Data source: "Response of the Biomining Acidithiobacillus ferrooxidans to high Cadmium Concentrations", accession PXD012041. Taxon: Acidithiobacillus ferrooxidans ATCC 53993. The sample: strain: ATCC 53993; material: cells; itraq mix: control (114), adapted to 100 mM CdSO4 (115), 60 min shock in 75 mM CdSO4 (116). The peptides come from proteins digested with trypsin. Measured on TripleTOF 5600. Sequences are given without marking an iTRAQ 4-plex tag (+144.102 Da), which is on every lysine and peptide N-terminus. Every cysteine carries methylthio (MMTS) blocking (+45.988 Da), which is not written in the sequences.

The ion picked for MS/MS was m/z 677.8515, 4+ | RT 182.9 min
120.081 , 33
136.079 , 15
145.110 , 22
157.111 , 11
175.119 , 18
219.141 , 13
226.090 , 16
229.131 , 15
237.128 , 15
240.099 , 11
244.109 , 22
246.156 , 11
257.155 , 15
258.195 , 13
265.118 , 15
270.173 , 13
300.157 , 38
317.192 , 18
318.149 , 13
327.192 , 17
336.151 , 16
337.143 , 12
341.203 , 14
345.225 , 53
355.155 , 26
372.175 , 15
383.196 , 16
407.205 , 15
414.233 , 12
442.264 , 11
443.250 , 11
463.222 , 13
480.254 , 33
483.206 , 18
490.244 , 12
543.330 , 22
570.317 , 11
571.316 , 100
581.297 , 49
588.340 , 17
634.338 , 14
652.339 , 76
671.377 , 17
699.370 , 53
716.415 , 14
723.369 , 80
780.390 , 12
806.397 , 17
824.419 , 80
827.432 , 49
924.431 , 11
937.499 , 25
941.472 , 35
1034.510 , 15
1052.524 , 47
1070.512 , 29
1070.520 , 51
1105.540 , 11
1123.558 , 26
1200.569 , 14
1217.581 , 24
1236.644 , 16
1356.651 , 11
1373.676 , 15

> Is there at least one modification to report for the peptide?
No modifications to list.

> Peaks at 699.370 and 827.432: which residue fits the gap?
The residue mass of glutamine (Q) is 128.059, which matches the gap of 128.062.

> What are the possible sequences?
1. LSPEQQNEFVGVLADLTAATYAAR [99%]

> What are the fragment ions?
  120.081 imm F
  145.110 intact tag
  175.119 y1
  229.131 y2-NH3
  246.156 y2
  258.195 b1
  265.118 int(TY)
  317.192 y3
  336.151 int(ATY)
  345.225 b2
  355.155 int(PEQ)
  463.222 y4-NH3
  480.254 y4
  571.316 b4
  581.297 y5
  634.338 y6-H2O
  652.339 y6
  671.377 a5
  699.370 b5
  723.369 y7
  806.397 y8-H2O
  824.419 y8
  827.432 b6
  924.431 b7-NH3
  937.499 y9
  941.472 b7
  1034.510 y10-H2O
  1052.524 y10
  1070.520 b8
  1105.540 y11-H2O
  1123.558 y11
  1200.569 b9-NH3
  1217.581 b9
  1236.644 y12
  1356.651 b11-NH3
  1373.676 b11

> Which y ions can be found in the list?
y1, y2, y3, y4, y5, y6, y7, y8, y9, y10, y11 and y12.

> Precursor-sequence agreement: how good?
By calculation the m/z is 677.8558, which means an error of -6.3 ppm.

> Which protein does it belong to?
Hopanoid biosynthesis protein HpnM (DN052_15240, A0A2W1KL00), residues 100 to 123.

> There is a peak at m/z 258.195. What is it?
At m/z 258.195 the ion is b1, which denotes the first residue (L), charge 1+.